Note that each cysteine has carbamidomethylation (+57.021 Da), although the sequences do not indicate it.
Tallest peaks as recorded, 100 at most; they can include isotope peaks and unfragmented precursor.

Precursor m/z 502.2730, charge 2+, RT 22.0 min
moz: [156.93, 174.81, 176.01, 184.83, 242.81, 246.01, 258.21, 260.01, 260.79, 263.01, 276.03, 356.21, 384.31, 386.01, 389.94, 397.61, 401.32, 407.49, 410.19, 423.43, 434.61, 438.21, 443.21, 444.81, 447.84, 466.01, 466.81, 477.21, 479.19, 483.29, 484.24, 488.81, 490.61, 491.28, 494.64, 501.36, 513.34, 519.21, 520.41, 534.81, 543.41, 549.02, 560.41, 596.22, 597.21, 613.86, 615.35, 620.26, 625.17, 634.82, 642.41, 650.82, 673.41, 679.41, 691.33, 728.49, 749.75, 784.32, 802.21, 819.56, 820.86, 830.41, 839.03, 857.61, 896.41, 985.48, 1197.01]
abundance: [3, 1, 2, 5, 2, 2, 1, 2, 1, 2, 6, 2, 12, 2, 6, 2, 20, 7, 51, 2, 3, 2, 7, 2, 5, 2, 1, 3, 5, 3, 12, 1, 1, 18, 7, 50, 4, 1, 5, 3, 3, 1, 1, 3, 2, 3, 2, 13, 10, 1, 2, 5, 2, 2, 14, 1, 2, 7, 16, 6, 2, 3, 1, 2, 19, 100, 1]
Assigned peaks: y2 (276.03) | b4 (384.31) | y7-18^2 (401.32) | y7^2 (410.19) | y4 (491.28) | b5 (513.34) | b6-18 (596.22) | y5 (620.26) | y6 (691.33) | y7-17 (802.21) | y7 (819.56)
Candidate sequences: {"AIQAETNTR": 0.99}
PTMs: none | Chemical formula: C40H70N14O16 | Theoretical neutral mass: 1002.5094 Da | Precursor mass error: +21.9 ppm | Explained intensity: 33% | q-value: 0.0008 | Taxon: Desulfonema magnum | Measured neutral mass: 1002.531 Da

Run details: The sample was taken from Desulfonema magnum str. Montpellier. Cell pellets lysed in urea/thiourea buffer, reduced, alkylated, in-solution trypsin digest (1 µg); nanoLC trap-column with 25 cm C18 column, 240 min gradient; captive spray ESI, amaZon speed ETD ion trap, positive mode, top-20 MS/MS. The sample: material: cells; medium: benzoate; extract: whole-cell lysate, in-solution tryptic digest (shotgun). Peptides were generated by digestion with trypsin. These spectra were measured on Bruker Daltonics amaZon series. Fragments were measured at unit resolution, so match them within 0.5 m/z.